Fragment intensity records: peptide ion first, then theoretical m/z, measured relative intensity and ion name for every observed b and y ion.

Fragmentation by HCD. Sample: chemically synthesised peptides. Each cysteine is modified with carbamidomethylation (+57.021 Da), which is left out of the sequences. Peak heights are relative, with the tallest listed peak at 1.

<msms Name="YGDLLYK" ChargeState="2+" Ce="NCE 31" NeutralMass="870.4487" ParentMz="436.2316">
<masses>147.11 221.09 310.18 336.12 423.26 449.20 536.34 562.29 651.37 708.39</masses>
<heights>1.00 0.09 0.32 0.08 0.07 0.03 0.08 0.02 0.12 0.45</heights>
<assignment>"y(1)" "b(2)" "y(2)" "b(3)" "y(3)" "b(4)" "y(4)" "b(5)" "y(5)" "y(6)"</assignment>
</msms>

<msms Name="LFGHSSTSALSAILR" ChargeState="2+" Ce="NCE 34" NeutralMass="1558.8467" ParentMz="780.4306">
<masses>175.12 261.16 288.20 318.18 401.29 455.24 472.32 542.27 559.36 621.84 629.30 650.35 672.44 723.89 743.48 830.51 888.42 931.56 1018.59 1105.62 1159.57 1242.68 1299.70</masses>
<heights>0.25 0.03 0.03 0.02 0.02 0.10 0.03 0.09 0.09 0.15 0.04 0.11 0.07 0.07 0.08 0.19 0.02 0.18 0.53 1.00 0.02 0.05 0.13</heights>
<assignment>"y(1)" "b(2)" "y(2)" "b(3)" "y(3)" "b(4)" "y(4)" "b(5)" "y(5)" "y(12)++" "b(6)" "y(13)++" "y(6)" "y(14)++" "y(7)" "y(8)" "b(9)" "y(9)" "y(10)" "y(11)" "b(12)" "y(12)" "y(13)"</assignment>
</msms>

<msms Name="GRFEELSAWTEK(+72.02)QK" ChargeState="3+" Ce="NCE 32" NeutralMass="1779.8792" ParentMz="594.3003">
<masses>138.09 147.11 275.17 353.19 361.20 366.69 410.20 475.29 490.24 525.27 604.33 619.28 646.33 705.38 732.37 819.40 862.44 890.44 891.46 962.49 1049.53 1076.52</masses>
<heights>0.03 0.54 0.31 0.12 0.02 0.01 0.18 0.27 0.16 0.02 0.26 0.47 0.10 1.00 0.39 0.95 0.35 0.58 0.76 0.19 0.12 0.03</heights>
<assignment>"y(2)++" "y(1)" "y(2)" "y(5)++" "b(3)" "b(6)++" "b(7)++" "y(3)" "b(4)" "y(8)++" "y(4)" "b(5)" "y(10)++" "y(5)" "b(6)" "b(7)" "y(13)++" "b(8)" "y(6)" "y(7)" "y(8)" "b(9)"</assignment>
</msms>

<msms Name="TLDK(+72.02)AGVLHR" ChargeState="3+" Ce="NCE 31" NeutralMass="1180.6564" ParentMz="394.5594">
<masses>156.59 175.12 213.13 215.14 262.67 291.18 312.18 326.70 329.67 330.17 425.26 426.76 435.75 484.27 504.28 524.33 530.28 540.81 581.35 601.32 652.39 658.34 757.41 852.51 967.53</masses>
<heights>0.12 1.00 0.13 0.24 0.06 0.08 0.75 0.07 0.05 0.09 0.51 0.24 0.03 0.52 0.01 0.08 0.03 0.03 0.54 0.02 0.85 0.06 0.03 0.04 0.02</heights>
<assignment>"y(2)++" "y(1)" "y(3)++" "b(2)" "y(4)++" "y(5)++" "y(2)" "y(6)++" "b(6)++" "b(3)" "y(3)" "y(7)++" "b(8)++" "y(8)++" "b(9)++" "y(4)" "b(4)" "y(9)++" "y(5)" "b(5)" "y(6)" "b(6)" "b(7)" "y(7)" "y(8)"</assignment>
</msms>

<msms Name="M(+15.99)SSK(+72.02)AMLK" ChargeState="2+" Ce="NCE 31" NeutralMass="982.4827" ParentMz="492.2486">
<masses>147.11 235.07 260.20 297.13 331.70 375.21 391.24 418.73 419.20 462.27 522.22 593.26 662.39 724.30 749.42 836.45</masses>
<heights>1.00 0.29 0.52 0.03 0.07 0.16 0.33 0.02 0.01 0.58 0.03 0.06 0.36 0.04 0.97 0.82</heights>
<assignment>"y(1)" "b(2)" "y(2)" "b(5)++" "y(5)++" "y(6)++" "y(3)" "y(7)++" "b(7)++" "y(4)" "b(4)" "b(5)" "y(5)" "b(6)" "y(6)" "y(7)"</assignment>
</msms>

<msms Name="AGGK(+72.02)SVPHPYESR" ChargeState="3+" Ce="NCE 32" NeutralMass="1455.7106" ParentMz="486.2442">
<masses>129.07 175.12 186.09 237.12 262.15 326.16 386.20 391.19 394.69 403.71 443.21 473.24 492.75 536.26 554.26 572.30 636.32 651.31 664.83 693.34 788.37 885.42 984.49 1071.52</masses>
<heights>0.26 0.40 0.21 0.02 0.17 0.42 0.07 0.04 0.17 0.04 0.68 0.02 0.10 0.42 0.05 0.13 0.12 1.00 0.05 0.09 0.11 0.61 0.01 0.01</heights>
<assignment>"b(2)" "y(1)" "b(3)" "b(5)++" "y(2)" "y(5)++" "b(4)" "y(3)" "y(6)++" "b(8)++" "y(7)++" "b(5)" "y(8)++" "y(9)++" "y(4)" "b(6)" "y(10)++" "y(5)" "y(11)++" "y(12)++" "y(6)" "y(7)" "y(8)" "y(9)"</assignment>
</msms>

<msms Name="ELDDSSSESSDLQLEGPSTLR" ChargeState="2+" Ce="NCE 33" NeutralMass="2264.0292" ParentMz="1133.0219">
<masses>175.12 243.13 288.20 389.25 573.34 630.36 759.40 872.48 1000.54 1113.63 1228.65 1315.69 1402.72 1531.76 1618.79 1705.82 1907.88</masses>
<heights>0.32 0.07 0.09 0.09 0.19 1.00 0.44 0.39 0.24 0.42 0.19 0.34 0.50 0.15 0.31 0.23 0.09</heights>
<assignment>"y(1)" "b(2)" "y(2)" "y(3)" "y(5)" "y(6)" "y(7)" "y(8)" "y(9)" "y(10)" "y(11)" "y(12)" "y(13)" "y(14)" "y(15)" "y(16)" "y(18)"</assignment>
</msms>

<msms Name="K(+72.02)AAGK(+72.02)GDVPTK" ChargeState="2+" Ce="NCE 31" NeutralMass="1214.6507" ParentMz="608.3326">
<masses>147.11 248.16 272.16 300.67 329.18 343.20 345.21 400.22 408.73 444.28 472.76 508.27 616.33 657.36 772.38 816.45 871.45 873.47 944.50 1015.54</masses>
<heights>0.47 0.12 0.59 0.01 0.11 0.56 1.00 0.18 0.02 0.34 0.02 0.03 0.24 0.02 0.09 0.08 0.04 0.52 0.75 0.35</heights>
<assignment>"y(1)" "y(2)" "b(2)" "b(5)++" "b(6)++" "b(3)" "y(3)" "b(4)" "y(7)++" "y(4)" "y(9)++" "y(10)++" "y(6)" "b(6)" "b(7)" "y(7)" "b(8)" "y(8)" "y(9)" "y(10)"</assignment>
</msms>

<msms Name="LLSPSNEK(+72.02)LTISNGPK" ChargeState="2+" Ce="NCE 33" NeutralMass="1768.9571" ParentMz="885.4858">
<masses>147.11 227.18 244.17 301.19 314.21 411.26 415.23 502.26 615.35 716.39 728.89 741.38 772.40 829.48 1029.59 1158.64 1272.68 1359.71 1456.76 1543.80</masses>
<heights>0.62 0.52 0.29 0.21 0.30 0.31 0.20 0.74 0.38 0.95 0.77 0.17 0.24 1.00 0.94 0.36 0.30 0.54 0.48 0.22</heights>
<assignment>"y(1)" "b(2)" "y(2)" "y(3)" "b(3)" "b(4)" "y(4)" "y(5)" "y(6)" "y(7)" "y(13)++" "b(7)" "y(14)++" "y(8)" "y(9)" "y(10)" "y(11)" "y(12)" "y(13)" "y(14)"</assignment>
</msms>

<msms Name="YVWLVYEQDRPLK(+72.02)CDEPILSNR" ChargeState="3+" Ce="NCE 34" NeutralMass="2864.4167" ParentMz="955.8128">
<masses>175.12 263.14 289.16 376.19 449.22 472.25 489.28 562.30 602.36 661.37 699.41 725.36 828.46 943.48 1132.54 1196.56 1352.66</masses>
<heights>0.20 0.40 0.03 0.11 0.55 0.05 0.11 0.29 0.02 0.06 0.55 0.02 0.57 0.09 1.00 0.02 0.05</heights>
<assignment>"y(1)" "b(2)" "y(2)" "y(3)" "b(3)" "y(8)++" "y(4)" "b(4)" "y(5)" "b(5)" "y(6)" "b(11)++" "y(7)" "y(8)" "b(17)++" "b(9)" "b(10)"</assignment>
</msms>

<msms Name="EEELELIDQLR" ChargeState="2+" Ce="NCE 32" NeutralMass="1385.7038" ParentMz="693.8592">
<masses>175.12 259.09 288.20 388.14 416.26 501.22 531.29 630.26 644.37 757.46 856.43 886.50 999.58 1099.52 1128.63 1212.60 1257.67</masses>
<heights>0.68 0.26 0.23 0.39 0.36 0.08 0.44 0.01 0.31 0.54 0.13 1.00 0.19 0.10 0.13 0.07 0.07</heights>
<assignment>"y(1)" "b(2)" "y(2)" "b(3)" "y(3)" "b(4)" "y(4)" "b(5)" "y(5)" "y(6)" "b(7)" "y(7)" "y(8)" "b(9)" "y(9)" "b(10)" "y(10)"</assignment>
</msms>

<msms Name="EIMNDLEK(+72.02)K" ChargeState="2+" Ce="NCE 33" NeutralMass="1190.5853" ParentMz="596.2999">
<masses>147.11 243.13 347.23 476.27 589.36 603.24 704.38 818.43 949.47</masses>
<heights>0.41 0.37 0.86 0.40 0.36 0.07 0.45 0.88 1.00</heights>
<assignment>"y(1)" "b(2)" "y(2)" "y(3)" "y(4)" "b(5)" "y(5)" "y(6)" "y(7)"</assignment>
</msms>

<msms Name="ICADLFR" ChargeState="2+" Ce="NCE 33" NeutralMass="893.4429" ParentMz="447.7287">
<masses>175.12 274.12 322.19 345.16 435.27 550.30 621.34</masses>
<heights>0.32 0.15 0.11 0.05 0.51 0.26 1.00</heights>
<assignment>"y(1)" "b(2)" "y(2)" "b(3)" "y(3)" "y(4)" "y(5)"</assignment>
</msms>